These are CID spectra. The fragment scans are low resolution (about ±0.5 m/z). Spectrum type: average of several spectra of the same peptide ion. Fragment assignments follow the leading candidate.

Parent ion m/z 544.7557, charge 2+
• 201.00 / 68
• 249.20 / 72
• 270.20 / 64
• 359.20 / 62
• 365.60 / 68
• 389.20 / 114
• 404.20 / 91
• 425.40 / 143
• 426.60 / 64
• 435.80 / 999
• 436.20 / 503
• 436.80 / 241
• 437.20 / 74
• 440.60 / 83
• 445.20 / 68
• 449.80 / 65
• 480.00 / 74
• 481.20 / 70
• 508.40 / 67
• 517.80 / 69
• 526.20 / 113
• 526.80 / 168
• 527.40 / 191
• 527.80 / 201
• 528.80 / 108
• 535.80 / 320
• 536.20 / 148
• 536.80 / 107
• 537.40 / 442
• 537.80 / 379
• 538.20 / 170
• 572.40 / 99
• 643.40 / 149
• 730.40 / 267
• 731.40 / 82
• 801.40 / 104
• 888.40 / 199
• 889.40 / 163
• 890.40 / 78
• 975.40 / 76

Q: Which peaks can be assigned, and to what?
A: 425.40 (y3 +SYR); 572.40 (y4 +M[+15.9949]); 643.40 (y5 +A); 730.40 (y6 +S); 365.60 (y6^2); 801.40 (y7 +A); 888.40 (y8 +S); 975.40 (y9 +S); 201.00 (b2 +IS); 359.20 (b4 +SA); 435.80 (y8-H2O^2); 270.20 (b3-H2O); 535.80 (parent-H2O^2); 731.40 (y6+i)

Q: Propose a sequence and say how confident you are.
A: ISSASAM[+15.9949]SYR - confident, 99%

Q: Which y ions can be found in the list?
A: y3, y4, y5, y6, y7, y8 and y9.